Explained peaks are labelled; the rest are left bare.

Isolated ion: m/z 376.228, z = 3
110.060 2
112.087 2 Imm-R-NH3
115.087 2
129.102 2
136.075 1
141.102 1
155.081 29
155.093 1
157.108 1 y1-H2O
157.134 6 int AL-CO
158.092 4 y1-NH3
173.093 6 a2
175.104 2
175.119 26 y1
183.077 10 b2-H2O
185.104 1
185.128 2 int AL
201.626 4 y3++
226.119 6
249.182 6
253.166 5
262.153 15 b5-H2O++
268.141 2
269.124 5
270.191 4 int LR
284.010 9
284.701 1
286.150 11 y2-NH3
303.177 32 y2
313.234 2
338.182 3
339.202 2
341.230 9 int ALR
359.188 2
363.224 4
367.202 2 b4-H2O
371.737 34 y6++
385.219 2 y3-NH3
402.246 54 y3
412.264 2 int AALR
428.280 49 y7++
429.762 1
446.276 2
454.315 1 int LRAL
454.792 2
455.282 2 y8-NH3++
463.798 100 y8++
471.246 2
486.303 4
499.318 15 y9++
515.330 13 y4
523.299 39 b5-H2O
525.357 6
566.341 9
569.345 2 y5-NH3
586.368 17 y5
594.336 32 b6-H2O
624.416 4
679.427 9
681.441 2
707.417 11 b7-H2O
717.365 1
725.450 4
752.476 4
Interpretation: EAALRALVQR 0.99
Modifications: none
Elemental formula: C48H87N17O14
Cleavages seen: 9 of 9
Protein match: APOBEC1 complementation factor (A1CF, Q9NQ94)
Residues: 17-26
Taxon: Homo sapiens
Neutral mass: 1125.662 Da
Residues whose order the peaks leave open: none

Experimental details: The sample was sourced from Homo sapiens. Digestion was done with trypsin. The spectra were recorded with HCD fragmentation.